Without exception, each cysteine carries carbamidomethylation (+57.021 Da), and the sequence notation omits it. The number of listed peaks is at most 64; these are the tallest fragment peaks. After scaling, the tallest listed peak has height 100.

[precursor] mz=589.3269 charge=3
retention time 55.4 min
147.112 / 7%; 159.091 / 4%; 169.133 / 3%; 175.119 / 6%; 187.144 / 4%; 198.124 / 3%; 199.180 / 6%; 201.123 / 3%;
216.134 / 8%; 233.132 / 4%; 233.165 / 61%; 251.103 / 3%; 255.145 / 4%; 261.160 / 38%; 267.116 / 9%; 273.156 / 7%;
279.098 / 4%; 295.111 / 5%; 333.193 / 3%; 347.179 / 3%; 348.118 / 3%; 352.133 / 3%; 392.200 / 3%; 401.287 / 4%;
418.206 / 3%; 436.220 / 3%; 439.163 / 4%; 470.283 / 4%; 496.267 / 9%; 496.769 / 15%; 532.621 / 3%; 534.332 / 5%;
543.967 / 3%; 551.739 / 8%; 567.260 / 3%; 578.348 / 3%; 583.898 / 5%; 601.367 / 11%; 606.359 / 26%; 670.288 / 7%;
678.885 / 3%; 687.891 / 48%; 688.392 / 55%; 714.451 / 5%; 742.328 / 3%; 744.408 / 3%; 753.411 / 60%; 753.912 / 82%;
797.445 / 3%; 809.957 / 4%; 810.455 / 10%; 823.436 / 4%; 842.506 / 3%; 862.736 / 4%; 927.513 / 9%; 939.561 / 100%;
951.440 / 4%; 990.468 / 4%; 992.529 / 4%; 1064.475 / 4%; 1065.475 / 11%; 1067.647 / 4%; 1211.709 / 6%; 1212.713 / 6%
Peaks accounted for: {"y1 +R": 175.119, "y3 +II": 401.287, "y5 +AE": 601.367, "y6 +I": 714.451, "y7 +Q": 842.506, "y8 +P": 939.561, "y8^2": 470.283, "y9 +K": 1067.647, "y9^2": 534.332, "y11 +GS": 1211.709, "y11^2": 606.359, "y12^2 +Y": 687.891, "y13^2 +M": 753.411, "y14^2 +L": 809.957, "b2 +FL": 261.160, "b3 +M": 392.200, "y12-H2O^2": 678.885, "y13-H2O^2": 744.408, "a2": 233.165, "int. SK-H2O": 198.124, "int. SK": 216.134, "int. GSK-H2O": 255.145, "int. MY-CO": 267.116, "int. GSK": 273.156, "int. MY": 295.111, "int. MYG": 352.133, "int. YGSK": 436.220, "int. MYGS": 439.163, "y12^2 iso1": 688.392, "y13^2 iso1": 753.912, "y11 iso1": 1212.713}
Suggested sequence: FLMYGSKPQIAEIIR 0.99
PTMs: none | Formula: C82H132N20O21S | Monoisotopic mass: 1764.9597 Da | Error: -0.4 ppm | Protein: Pumilio homolog 3 (PUM3, Q15397) | Protein positions: 222-236 | Protein's organism: Homo sapiens

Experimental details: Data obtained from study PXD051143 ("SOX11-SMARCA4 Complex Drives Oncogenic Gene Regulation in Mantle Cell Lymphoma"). Species sampled: Homo sapiens. The sample: strain: JVM2; material: nuclear protein extract; genotype: BioID2-SOX11 fusion; treatment: doxycycline 0.1 ug/mL and biotin 50 uM; time: 24 h; extract: streptavidin pull-down of biotinylated proteins. The proteins were cleaved with trypsin. Spectra were acquired by HCD fragmentation; the instrument was Orbitrap Fusion Lumos.